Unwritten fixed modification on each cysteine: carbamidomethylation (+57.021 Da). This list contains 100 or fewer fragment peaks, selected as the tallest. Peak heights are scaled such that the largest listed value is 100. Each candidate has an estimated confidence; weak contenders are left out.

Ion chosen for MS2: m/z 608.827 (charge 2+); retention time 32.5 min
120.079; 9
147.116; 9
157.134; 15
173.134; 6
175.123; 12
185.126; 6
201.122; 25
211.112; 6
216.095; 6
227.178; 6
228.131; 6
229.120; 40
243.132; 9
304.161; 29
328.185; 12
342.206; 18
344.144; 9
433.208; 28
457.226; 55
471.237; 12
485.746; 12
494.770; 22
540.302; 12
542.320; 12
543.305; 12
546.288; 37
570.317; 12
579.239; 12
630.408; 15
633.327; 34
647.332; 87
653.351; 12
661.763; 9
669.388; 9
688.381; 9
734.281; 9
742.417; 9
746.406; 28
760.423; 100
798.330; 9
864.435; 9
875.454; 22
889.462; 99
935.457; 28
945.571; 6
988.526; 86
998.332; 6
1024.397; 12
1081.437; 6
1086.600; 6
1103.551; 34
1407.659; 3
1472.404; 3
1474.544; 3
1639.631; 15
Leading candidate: LDVELTLEER (prob. 99%)
Chemical formula: C52H89N13O20
Matched intensity: 64%
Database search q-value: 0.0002
Source protein: 14-3-3-like protein GF14 iota (CEY00_Acc06388, A0A2R6RFN9)
Protein positions: 38-47
Precursor neutral mass: 1215.639 Da
What each peak is: y2 304.161 | y3 433.208 | y4 546.288 | y5 647.332 | y6 760.423 | y7 889.462 | y8 988.526 | y8(2+) 494.770 | y9 1103.551 | b2 229.120 | b3 328.185 | b4 457.226 | b5 570.317 | y6-18 742.417 | b6-18 653.351 | a2 201.122 | a5 542.320 | int. EL 243.132 | int. DVE 344.144

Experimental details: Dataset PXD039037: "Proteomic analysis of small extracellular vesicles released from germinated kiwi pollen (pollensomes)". Sample organism: Actinidia chinensis. Conditions of this sample: material: extracellular vesicles from pollen; treatment: germinated pollen; medium: germination medium (10% sucrose, boric acid, calcium nitrate). Protein digestion was performed with trypsin. The experiment used TripleTOF 6600 as its mass spectrometer.